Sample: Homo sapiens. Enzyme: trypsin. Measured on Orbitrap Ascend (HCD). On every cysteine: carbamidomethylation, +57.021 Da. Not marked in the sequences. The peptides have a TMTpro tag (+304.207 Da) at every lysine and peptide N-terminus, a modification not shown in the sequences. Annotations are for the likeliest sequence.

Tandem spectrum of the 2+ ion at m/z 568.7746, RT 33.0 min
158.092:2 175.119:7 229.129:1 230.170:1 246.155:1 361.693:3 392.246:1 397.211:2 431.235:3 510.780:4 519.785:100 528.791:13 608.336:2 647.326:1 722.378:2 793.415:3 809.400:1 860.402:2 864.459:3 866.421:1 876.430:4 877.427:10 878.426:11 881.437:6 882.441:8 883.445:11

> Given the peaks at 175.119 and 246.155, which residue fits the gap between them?
A residue mass of 71.037, that of alanine (A), matches the observed gap of 71.036.

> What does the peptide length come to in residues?
The peptide is 7 residues long.

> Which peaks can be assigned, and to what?
158.09 is y1-NH3; 175.12 is y1; 229.13 is y2-NH3; 246.16 is y2; 392.25 is b1; 431.24 is y4; 519.79 is prec-H3PO4^2+; 608.34 is b3-H3PO4; 647.33 is y6-H3PO4; 722.38 is b4-H3PO4; 793.42 is b5-H3PO4; 864.46 is b6-H3PO4

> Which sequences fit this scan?
1. SFS(ph)NAAR - highly likely, 95%